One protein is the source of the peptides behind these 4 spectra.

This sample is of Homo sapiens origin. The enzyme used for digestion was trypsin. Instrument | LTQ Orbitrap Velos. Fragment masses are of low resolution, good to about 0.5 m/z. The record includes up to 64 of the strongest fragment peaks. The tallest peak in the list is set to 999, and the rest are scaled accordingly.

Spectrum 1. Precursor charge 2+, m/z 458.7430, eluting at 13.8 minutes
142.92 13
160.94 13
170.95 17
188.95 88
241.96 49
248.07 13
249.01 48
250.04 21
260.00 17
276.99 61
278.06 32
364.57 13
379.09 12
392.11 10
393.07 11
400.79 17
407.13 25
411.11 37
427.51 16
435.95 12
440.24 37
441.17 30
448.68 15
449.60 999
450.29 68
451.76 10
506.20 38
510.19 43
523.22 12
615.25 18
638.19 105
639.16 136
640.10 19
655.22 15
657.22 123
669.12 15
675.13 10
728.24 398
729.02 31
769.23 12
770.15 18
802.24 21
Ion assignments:
y3 +YTK	411.11
y4 +V	510.19
y5 +F	657.22
y6 +A	728.24
b2 +ST	188.95
b4 +AF	407.13
b5 +V	506.20
y5-H2O	639.16
b3-H2O	241.96
precursor-H2O 2+	449.60
y5-H2O 13C	640.10
Leading candidate: STAFVYTK, 99%

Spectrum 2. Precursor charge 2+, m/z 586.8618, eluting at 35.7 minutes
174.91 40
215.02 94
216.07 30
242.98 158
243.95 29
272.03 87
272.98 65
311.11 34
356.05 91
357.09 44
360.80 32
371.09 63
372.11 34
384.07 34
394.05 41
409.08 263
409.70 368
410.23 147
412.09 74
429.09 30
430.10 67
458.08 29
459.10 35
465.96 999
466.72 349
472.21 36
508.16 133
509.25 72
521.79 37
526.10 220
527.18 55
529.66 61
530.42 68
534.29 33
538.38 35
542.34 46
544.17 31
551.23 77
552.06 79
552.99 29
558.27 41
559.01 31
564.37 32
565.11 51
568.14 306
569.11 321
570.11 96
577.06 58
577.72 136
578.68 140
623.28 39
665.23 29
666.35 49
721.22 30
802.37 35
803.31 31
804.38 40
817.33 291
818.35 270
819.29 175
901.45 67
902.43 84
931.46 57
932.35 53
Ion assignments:
y1 +R	174.91
y2 +P	272.03
y3 +V	371.09
y4 +H	508.16
y5 2+ +L	311.11
y7 +PV	817.33
y7 2+	409.70
y8 2+ +L	465.96
b2 +LE	242.98
b3 +L	356.05
b6 +PVL	665.23
b7 +H	802.37
b8 +V	901.45
b5-H2O	534.29
a2	215.02
precursor-H2O 2+	577.72
precursor-NH3 2+	578.68
Leading candidate: LELPVLHVPR, 99%

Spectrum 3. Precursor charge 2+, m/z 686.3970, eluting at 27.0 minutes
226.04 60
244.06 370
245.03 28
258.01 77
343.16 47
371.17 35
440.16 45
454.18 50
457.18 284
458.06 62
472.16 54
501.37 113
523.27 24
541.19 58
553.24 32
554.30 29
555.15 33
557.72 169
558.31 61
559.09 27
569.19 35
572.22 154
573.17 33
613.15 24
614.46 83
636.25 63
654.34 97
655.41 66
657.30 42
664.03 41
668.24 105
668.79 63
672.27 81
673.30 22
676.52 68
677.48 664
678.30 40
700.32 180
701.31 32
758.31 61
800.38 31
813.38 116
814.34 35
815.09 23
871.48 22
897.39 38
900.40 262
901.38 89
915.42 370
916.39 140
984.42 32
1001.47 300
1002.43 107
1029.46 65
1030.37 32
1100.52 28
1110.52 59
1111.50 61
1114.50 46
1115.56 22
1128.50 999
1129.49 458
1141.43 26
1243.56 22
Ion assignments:
y2 +PK	244.06
y4 +NV	457.18
y5 +D	572.22
y6 +K	700.32
y7 +L	813.38
y8 +S	900.40
y9 +T	1001.47
y9 2+	501.37
y10 +L	1114.50
y10 2+	557.72
y11 2+ +L	614.46
b3 +SGL	258.01
b4 +L	371.17
b5 +T	472.16
b7 +SL	672.27
b8 +K	800.38
b9 +D	915.42
b10 +N	1029.46
b11 +V	1128.50
y2-H2O	226.04
y4-NH3	440.16
y5-NH3	555.15
y9-NH3	984.42
b5-H2O	454.18
b6-H2O	541.19
b7-H2O	654.34
b9-H2O	897.39
b11-H2O	1110.52
b11-NH3	1111.50
a11	1100.52
precursor-H2O 2+	677.48
y4 13C	458.06
y5 13C	573.17
b7 13C	673.30
y6 13C	701.31
y7 13C	814.34
y8 13C	901.38
b9 13C	916.39
y9 13C	1002.43
b10 13C	1030.37
y10 13C	1115.56
b11 13C	1129.49
Leading candidate: SGLLTSLKDNVPK, 99%

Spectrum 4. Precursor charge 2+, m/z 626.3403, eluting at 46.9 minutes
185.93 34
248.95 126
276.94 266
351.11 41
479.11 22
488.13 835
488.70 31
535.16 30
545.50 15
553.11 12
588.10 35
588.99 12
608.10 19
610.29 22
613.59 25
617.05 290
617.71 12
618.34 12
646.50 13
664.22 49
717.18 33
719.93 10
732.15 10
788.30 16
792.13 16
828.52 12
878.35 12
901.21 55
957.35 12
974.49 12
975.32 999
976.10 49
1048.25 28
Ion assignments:
y3 +FGK	351.11
y5 +AL	535.16
y6 +E	664.22
y9 +PTL	975.32
y9 2+	488.13
b2 +FE	276.94
b5 +PTL	588.10
b6 +E	717.18
b8 +AL	901.21
b9 +F	1048.25
y2-H2O	185.93
y9-H2O 2+	479.11
a2	248.95
precursor-H2O 2+	617.05
b5 13C	588.99
Leading candidate: FEPTLEALFGK, 90%

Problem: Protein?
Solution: Apolipoprotein B-100 (APOB, P04114).